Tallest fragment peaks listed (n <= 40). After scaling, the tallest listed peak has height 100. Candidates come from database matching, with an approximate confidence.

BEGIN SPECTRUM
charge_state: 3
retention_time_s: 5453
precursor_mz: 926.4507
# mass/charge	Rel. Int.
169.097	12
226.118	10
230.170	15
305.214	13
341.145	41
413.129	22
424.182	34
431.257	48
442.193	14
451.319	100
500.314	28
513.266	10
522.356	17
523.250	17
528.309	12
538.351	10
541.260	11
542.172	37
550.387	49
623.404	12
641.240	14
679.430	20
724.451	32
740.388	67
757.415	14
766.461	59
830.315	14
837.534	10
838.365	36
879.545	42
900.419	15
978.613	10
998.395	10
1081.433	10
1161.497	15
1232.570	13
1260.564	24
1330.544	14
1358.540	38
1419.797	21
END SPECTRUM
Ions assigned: 451.319 (y1 +K[TMTpro]), 550.387 (y2 +V), 679.430 (y3 +E), 766.461 (y4 +S), 879.545 (y5 +I), 978.613 (y6 +V), 1419.797 (y11), 838.365 (b5), 998.395 (b6 +C[Carbamidomethyl]), 1358.540 (b9 +TC[Carbamidomethyl]V), 431.257 (b2-H3PO4), 528.309 (b3-H3PO4), 740.388 (b5-H3PO4), 900.419 (b6-H3PO4), 1081.433 (b7-H2O), 1161.497 (b8-H3PO4), 1260.564 (b9-H3PO4), 1330.544 (a9), 169.097 (internal-PA), 226.118 (internal-PAG), 341.145 (internal-PAGD), 442.193 (internal-PAGDT), 541.260 (internal-PAGDTV), 305.214 (tag ion)
Proposed peptides:
#1 [TMTpro]-GS[Phospho]PPDC[Carbamidomethyl]TC[Carbamidomethyl]VPAGDTVISEVK[TMTpro] (prob. 0.99)
Elemental formula: C102[13C]14H192N25[15N]4O42PS2
Calculated mass: 2776.3310 Da
Precursor error: -0.3 ppm
Matched intensity: 70%
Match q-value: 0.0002
From protein: Microtubule-actin cross-linking factor 1, isoforms 6/7 (Macf1, Q69ZZ9)
Protein positions: 411-430
Protein's organism: Mus musculus
Neutral mass: 2776.330 Da

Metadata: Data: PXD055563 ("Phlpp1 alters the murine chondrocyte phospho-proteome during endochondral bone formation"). Sample organism: Mus musculus. Recorded for this sample: material: chondrocytes; extract: phosphopeptide enriched (Fe-NTA); fraction: 01. Proteolysis: trypsin. The peptides were measured on Orbitrap Fusion Lumos.